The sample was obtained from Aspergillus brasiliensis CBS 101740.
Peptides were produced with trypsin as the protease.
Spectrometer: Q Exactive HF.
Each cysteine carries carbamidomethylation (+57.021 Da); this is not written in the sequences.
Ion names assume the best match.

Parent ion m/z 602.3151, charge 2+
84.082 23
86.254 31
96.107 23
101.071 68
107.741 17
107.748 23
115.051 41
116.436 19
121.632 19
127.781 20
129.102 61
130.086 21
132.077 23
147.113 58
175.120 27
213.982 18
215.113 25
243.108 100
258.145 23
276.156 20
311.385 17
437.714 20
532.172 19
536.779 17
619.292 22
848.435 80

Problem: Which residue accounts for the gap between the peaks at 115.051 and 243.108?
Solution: The peaks are 128.057 apart, matching glutamine (Q) with residue mass 128.059.

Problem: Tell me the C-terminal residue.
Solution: Lysine (K)

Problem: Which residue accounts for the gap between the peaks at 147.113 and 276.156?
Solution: The spacing comes out at 129.043. That corresponds to glutamate (E), residue mass 129.043.

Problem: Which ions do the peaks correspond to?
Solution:
147.113  y_1 +K
276.156  y_2 +E
619.292  y_5 +EDV
848.435  y_7 +TK
115.051  b_2 +GG
243.108  b_3 +Q
129.102  y_1-H2O
130.086  y_1-NH3
258.145  y_2-H2O
536.779  y_9-NH3^2
215.113  a_3
84.082  Imm-K-NH3
101.071  Imm-Q

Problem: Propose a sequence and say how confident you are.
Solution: GGQITKEDVEK (99%)

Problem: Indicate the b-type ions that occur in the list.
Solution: b2 and b3.

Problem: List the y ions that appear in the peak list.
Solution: y1, y2, y5 and y7.